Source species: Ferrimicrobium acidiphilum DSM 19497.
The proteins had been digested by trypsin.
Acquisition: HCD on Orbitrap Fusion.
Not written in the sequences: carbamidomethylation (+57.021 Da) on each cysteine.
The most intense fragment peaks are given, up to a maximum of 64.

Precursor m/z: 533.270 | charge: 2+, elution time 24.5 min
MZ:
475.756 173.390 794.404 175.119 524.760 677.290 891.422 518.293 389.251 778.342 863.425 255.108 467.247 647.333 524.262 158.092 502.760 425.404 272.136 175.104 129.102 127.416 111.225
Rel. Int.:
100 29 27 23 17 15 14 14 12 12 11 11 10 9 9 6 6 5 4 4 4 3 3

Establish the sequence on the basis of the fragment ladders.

For the precursor at m/z 533.270 in charge state 2+, the neutral mass is 1064.525 Da.

The y series goes from the C-terminus, and its starting value is water plus a proton (19.018):
y1 175.119: +156.101 = R
y3 389.251: +214.132 = a gap that could be L/I + T
y4 518.293: +129.042 = E
y5 647.333: +129.040 = E
y6 794.404: +147.071 = F
Spacing between the final y ion and MH+: 271.13 = a gap that could be D + R

b ions: N-terminus first, starting mass one proton (1.007):
b2 272.136: +271.129 = a gap that could be D + R
b 677.290: +405.154 = a gap (residues unknown)
b 778.342: +101.052 = T
b 891.422: +113.080 = L/I
From the last b ion to the whole peptide (MH+, less water): 156.10 = R

Combined: {271.129}FEETLR. These steps give only the mass of each gap. L = Leu or Ile.

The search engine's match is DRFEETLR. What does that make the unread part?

The gap of 271.129 is DR, calculated 271.128.
Whole peptide: calculated 1064.525 Da, measured 1064.525.

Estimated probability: 99%
Assigned peaks:
- 175.119: y1
- 389.251: y3
- 518.293: y4
- 647.333: y5
- 794.404: y6
- 475.756: y7++
- 272.136: b2
- 677.290: b5
- 778.342: b6
- 891.422: b7
- 158.092: y1-NH3
- 467.247: y7-NH3++
- 255.108: b2-NH3
- 863.425: a7
- 524.262: parent-H2O++
- 524.760: parent-NH3++